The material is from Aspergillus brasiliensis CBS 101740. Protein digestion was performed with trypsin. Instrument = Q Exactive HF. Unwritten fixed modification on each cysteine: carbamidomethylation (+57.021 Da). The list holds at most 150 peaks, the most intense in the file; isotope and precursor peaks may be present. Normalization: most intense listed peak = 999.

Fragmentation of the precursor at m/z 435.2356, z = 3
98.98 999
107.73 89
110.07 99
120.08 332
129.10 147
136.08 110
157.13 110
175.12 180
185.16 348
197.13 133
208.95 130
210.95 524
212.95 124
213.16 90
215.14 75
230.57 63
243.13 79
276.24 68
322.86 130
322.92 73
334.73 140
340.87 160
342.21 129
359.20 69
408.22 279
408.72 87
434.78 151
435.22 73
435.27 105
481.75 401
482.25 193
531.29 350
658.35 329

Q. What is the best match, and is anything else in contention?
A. {"ELVFYHRPSR": "99%"}

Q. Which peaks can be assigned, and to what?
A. H immonium (110.07) | F immonium (120.08) | Y immonium (136.08) | y1 (175.12) | a2 (215.14) | b2 (243.13) | b3 (342.21) | y3 (359.20) | y6²⁺ (408.22) | y6²⁺ iso1 (408.72) | y7²⁺ (481.75) | y7²⁺ iso1 (482.25) | y8²⁺ (531.29)